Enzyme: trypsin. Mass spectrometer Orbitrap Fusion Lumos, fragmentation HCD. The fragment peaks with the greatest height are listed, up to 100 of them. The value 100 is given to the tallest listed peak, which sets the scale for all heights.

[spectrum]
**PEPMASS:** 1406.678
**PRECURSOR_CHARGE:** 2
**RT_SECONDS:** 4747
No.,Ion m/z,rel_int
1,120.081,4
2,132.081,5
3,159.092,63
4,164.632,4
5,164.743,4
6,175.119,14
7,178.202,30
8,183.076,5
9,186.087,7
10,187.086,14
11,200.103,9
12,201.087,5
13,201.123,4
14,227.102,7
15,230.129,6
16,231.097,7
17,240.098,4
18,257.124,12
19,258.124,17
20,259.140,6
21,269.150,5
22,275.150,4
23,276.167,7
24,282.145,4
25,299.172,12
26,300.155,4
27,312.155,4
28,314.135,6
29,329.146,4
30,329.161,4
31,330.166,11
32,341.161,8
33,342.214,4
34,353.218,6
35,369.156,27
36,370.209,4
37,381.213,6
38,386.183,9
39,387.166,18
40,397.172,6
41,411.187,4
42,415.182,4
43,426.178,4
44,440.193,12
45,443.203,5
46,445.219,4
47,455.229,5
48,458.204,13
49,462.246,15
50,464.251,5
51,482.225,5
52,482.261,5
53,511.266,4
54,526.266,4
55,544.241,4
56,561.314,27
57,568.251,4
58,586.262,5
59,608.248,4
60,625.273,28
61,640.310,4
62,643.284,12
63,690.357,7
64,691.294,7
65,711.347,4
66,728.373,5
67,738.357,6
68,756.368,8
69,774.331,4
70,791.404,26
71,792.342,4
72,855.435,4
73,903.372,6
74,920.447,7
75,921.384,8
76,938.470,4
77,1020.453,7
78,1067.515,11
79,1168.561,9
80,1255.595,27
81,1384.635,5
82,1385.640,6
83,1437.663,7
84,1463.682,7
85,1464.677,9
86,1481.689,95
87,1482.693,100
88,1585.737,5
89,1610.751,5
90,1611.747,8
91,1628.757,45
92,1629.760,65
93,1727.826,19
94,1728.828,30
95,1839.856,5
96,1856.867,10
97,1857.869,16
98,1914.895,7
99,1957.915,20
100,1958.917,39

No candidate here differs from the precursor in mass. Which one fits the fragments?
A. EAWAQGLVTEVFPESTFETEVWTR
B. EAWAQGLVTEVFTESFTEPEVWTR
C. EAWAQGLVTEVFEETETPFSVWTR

Answer: A

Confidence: secure, 99%
Ion assignments: 120.081 is imm. F, 159.092 is imm. W, 175.119 is y1, 183.076 is b2-H2O, 186.087 is internal QG, 200.103 is internal AQ, 201.087 is b2, 201.123 is internal VT, 227.102 is internal PE, 230.129 is internal AW-CO, 231.097 is internal TE, 257.124 is internal AQG, 258.124 is internal AW, 259.140 is y2-NH3, 276.167 is y2, 299.172 is internal QGL, 312.155 is internal VTE-H2O, 314.135 is internal PES, 329.161 is internal AWA, 330.166 is internal VTE, 369.156 is b3-H2O, 370.209 is internal AQGL, 386.183 is internal WAQ, 387.166 is b3, 415.182 is internal PEST, 440.193 is b4-H2O, 443.203 is internal WAQG, 445.219 is y3-NH3, 458.204 is b4, 462.246 is y3, 561.314 is y4, 568.251 is b5-H2O, 586.262 is b5, 625.273 is b6-H2O, 643.284 is b6, 690.357 is y5, 691.294 is internal PESTFE, 728.373 is a7, 738.357 is b7-H2O, 756.368 is b7, 791.404 is y6, 855.435 is b8, 920.447 is y7, 938.470 is b9-H2O, 1067.515 is y8, 1168.561 is y9, 1255.595 is y10, 1384.635 is y11, 1385.640 is y11 13C, 1463.682 is y12-H2O, 1464.677 is y12-H2O 13C, 1481.689 is y12, 1482.693 is y12 13C, 1610.751 is y13-H2O, 1611.747 is y13-H2O 13C, 1628.757 is y13, 1629.760 is y13 13C, 1727.826 is y14, 1728.828 is y14 13C, 1839.856 is y15-NH3, 1856.867 is y15, 1857.869 is y15 13C, 1957.915 is y16, 1958.917 is y16 13C